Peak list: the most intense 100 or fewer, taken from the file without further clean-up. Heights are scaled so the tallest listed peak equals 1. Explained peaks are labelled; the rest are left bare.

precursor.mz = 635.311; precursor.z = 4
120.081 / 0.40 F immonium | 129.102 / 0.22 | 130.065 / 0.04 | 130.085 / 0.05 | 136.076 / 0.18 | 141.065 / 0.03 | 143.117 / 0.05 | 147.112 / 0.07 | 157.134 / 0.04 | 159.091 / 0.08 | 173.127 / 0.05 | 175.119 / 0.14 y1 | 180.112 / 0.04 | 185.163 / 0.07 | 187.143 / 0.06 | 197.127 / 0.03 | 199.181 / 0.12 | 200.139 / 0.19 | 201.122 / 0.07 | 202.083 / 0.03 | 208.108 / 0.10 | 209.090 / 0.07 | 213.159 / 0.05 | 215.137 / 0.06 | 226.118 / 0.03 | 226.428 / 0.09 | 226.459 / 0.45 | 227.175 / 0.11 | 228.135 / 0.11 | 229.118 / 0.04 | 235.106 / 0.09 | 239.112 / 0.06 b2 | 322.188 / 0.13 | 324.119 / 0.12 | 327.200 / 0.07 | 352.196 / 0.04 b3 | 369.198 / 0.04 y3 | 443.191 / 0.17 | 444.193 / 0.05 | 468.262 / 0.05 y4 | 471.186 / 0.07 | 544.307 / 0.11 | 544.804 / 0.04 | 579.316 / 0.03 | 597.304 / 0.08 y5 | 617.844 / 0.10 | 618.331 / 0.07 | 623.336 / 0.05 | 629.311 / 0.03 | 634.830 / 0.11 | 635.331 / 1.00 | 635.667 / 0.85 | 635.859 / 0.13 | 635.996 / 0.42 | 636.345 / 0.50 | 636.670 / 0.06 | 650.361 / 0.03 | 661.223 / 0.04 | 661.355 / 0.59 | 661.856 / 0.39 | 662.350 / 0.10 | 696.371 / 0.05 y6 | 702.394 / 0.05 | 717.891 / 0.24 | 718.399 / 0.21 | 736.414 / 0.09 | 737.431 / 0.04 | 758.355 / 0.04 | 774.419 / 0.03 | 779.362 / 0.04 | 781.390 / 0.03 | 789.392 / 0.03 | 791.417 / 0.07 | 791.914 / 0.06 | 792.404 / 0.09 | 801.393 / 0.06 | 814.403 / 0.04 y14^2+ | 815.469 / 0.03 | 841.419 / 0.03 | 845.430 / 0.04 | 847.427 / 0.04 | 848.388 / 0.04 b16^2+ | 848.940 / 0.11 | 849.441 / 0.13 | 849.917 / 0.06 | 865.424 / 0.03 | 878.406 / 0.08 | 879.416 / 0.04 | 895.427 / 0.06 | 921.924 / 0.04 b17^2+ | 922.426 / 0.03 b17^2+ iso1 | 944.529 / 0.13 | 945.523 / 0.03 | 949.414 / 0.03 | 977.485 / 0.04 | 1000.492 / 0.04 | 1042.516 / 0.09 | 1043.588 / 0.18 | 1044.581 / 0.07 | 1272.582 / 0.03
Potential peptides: {"THLLAC(cam)GTGAFHPTC(cam)AFVEVGHR": "high, 90%"}
Modified residues: carbamidomethylation on C6 and carbamidomethylation on C15; Calculated mass: 2537.2056 Da; Explained intensity: 9%; Bonds covered: 9 of 22; Protein match: Semaphorin-3B (SEMA3B, Q13214); Neutral mass: 2537.215 Da

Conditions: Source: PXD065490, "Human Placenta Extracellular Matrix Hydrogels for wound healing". Material from Homo sapiens was analysed. Conditions of this sample: material: decellularized placental extracellular matrix. The proteins had been digested by trypsin. The measurements were made on Orbitrap Exploris 480.